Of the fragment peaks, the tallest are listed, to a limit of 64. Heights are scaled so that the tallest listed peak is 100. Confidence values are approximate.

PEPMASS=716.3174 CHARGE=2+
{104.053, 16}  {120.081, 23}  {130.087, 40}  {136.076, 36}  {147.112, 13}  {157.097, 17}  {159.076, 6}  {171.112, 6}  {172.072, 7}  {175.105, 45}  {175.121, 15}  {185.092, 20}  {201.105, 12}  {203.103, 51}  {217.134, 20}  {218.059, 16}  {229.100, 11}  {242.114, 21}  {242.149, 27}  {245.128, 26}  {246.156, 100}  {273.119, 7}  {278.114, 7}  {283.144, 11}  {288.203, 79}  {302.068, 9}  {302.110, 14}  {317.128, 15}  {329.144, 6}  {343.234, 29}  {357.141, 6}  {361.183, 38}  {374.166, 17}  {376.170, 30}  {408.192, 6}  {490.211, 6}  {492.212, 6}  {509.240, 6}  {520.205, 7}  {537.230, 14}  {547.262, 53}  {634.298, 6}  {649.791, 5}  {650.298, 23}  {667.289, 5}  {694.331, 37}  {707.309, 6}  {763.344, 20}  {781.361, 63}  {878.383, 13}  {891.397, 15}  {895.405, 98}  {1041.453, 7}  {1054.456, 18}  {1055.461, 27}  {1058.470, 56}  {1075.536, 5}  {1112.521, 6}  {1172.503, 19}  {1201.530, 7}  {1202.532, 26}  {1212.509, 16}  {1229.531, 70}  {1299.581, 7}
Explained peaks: y1 +R at 175.121; y2 +A at 246.156; y3 +D at 361.183; y4 +W at 547.262; y5 +F at 694.331; y6 +S at 781.361; y7 +N at 895.405; y8 +Y at 1058.470; y9 +N at 1172.503; y10 +G at 1229.531; b2 +TT at 203.103; b4 +GN at 374.166; b5 +Y at 537.230; y6-H2O at 763.344; y7-NH3 at 878.383; y10-NH3 at 1212.509; b2-H2O at 185.092; b3-H2O at 242.114; b4-NH3 at 357.141; b5-NH3 at 520.205; a2 at 175.105; p-H2O++ at 707.309; int TG at 159.076; int GN at 172.072; int TGN at 273.119; int NY at 278.114; imm(F) at 120.081; imm(Y) at 136.076
Sequence: TTGNYNSFWDAR
Confidence in the match: 0.99
Theoretical neutral mass: 1430.6215 Da
Explained intensity: 60%
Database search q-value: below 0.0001
Source protein: Xaa-Pro dipeptidyl-peptidase (pepX, A0A3Q8CS18)
Protein positions: 459-470
Species: Liquorilactobacillus hordei
Observed mass: 1430.620 Da

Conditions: The sample: organism: Liquorilactobacillus hordei; strain: TMW 1.1822; material: whole culture cells; treatment: none (single culture); time: 10 hour; medium: water kefir medium. Digestion of the proteins employed trypsin. The instrument in this experiment was Q Exactive HF; ions were fragmented by HCD.